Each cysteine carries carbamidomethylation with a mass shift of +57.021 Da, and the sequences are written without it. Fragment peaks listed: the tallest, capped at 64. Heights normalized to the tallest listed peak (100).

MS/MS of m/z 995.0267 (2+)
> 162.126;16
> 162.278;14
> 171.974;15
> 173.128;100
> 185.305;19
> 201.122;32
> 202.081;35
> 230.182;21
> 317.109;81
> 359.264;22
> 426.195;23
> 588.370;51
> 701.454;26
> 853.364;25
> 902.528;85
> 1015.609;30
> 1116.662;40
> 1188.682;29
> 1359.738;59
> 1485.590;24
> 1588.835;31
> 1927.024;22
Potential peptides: {"TVSNDLNETISNLTQIVK": 0.90}
Molecular formula: C84H145N23O32 | Calculated mass: 1988.0426 Da | Intensity explained: 70% | Cleavages seen: 8 of 17 | Taxon: Flavobacterium johnsoniae | Order not shown by the fragments: T1-V2, S3-L6, N7-E8, S11-N12, T14-Q15, I16-K18
Peak labels:
> 162.126;16 [n/a]
> 162.278;14 [n/a]
> 171.974;15 [n/a]
> 173.128;100 [a2]
> 185.305;19 [n/a]
> 201.122;32 [b2]
> 202.081;35 [int(SN)]
> 230.182;21 [n/a]
> 317.109;81 [int(SND)]
> 359.264;22 [y3]
> 426.195;23 [n/a]
> 588.370;51 [y5]
> 701.454;26 [y6]
> 853.364;25 [n/a]
> 902.528;85 [y8]
> 1015.609;30 [y9]
> 1116.662;40 [y10]
> 1188.682;29 [n/a]
> 1359.738;59 [y12]
> 1485.590;24 [n/a]
> 1588.835;31 [n/a]
> 1927.024;22 [n/a]

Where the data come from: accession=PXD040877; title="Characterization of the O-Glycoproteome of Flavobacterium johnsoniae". Organism: Flavobacterium johnsoniae UW101. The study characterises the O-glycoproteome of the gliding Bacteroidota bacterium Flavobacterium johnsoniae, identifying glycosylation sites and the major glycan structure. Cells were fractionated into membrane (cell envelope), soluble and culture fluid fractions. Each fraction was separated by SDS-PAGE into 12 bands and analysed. Experimental condition: strain: UW101; extract: SDS-PAGE gel bands, trypsin digest. Protease used: trypsin. Analysis was carried out on Orbitrap Fusion Lumos.